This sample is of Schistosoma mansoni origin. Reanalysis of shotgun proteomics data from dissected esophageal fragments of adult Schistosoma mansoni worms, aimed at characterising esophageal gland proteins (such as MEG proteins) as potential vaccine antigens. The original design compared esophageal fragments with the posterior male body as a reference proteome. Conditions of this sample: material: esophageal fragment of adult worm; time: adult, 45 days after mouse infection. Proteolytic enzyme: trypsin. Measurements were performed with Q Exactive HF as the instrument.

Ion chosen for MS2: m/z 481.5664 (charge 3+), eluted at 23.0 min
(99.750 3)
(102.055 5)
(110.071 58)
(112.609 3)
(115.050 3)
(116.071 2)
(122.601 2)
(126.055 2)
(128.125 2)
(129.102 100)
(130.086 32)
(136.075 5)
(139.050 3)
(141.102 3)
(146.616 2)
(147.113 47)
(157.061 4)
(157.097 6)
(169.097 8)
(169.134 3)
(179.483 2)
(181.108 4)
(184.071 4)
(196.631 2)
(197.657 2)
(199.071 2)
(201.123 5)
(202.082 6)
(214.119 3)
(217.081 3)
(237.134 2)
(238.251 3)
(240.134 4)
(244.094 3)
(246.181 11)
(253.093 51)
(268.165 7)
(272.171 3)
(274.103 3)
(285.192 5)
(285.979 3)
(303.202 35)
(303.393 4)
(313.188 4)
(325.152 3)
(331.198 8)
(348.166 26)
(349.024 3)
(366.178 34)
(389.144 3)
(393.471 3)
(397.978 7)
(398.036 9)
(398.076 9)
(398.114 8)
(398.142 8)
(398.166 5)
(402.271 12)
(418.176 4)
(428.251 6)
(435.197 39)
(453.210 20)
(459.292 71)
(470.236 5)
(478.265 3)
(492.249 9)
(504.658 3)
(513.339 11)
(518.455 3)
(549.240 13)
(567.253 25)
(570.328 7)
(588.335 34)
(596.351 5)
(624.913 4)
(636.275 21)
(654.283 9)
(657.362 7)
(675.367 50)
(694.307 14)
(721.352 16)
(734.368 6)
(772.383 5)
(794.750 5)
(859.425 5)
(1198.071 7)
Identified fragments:
- 147.113: y1 +K
- 246.181: y2 +V
- 303.202: y3 +G
- 402.271: y4 +V
- 459.292: y5 +G
- 588.335: y6 +E
- 675.367: y7 +S
- 253.093: b2 +HD
- 366.178: b3 +L
- 453.210: b4 +S
- 567.253: b5 +N
- 654.283: b6 +S
- 129.102: y1-H2O
- 130.086: y1-NH3
- 285.192: y3-H2O
- 570.328: y6-H2O
- 657.362: y7-H2O
- 772.383: y8-NH3
- 348.166: b3-H2O
- 435.197: b4-H2O
- 549.240: b5-H2O
- 636.275: b6-H2O
- 157.097: int GV
- 184.071: int SN-H2O
- 199.071: int SE-H2O
- 201.123: int LS
- 202.082: int SN
- 214.119: int GVG
- 217.081: int SE
- 274.103: int SEG
- 313.188: int GVGV
- 102.055: imm. E
- 110.071: imm. H
Rank 1: HDLSNSNSEGVGVK
Confidence in the match: high
Other contenders: none close
Formula: C58H95N19O24
Mass error: -1.6 ppm
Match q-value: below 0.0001
Protein: Ubiquitin-like modifier-activating enzyme 5 (G4VPP3)
Protein positions: 384-397
Measured neutral mass: 1441.677 Da
Residues the ladder does not order: H1-D2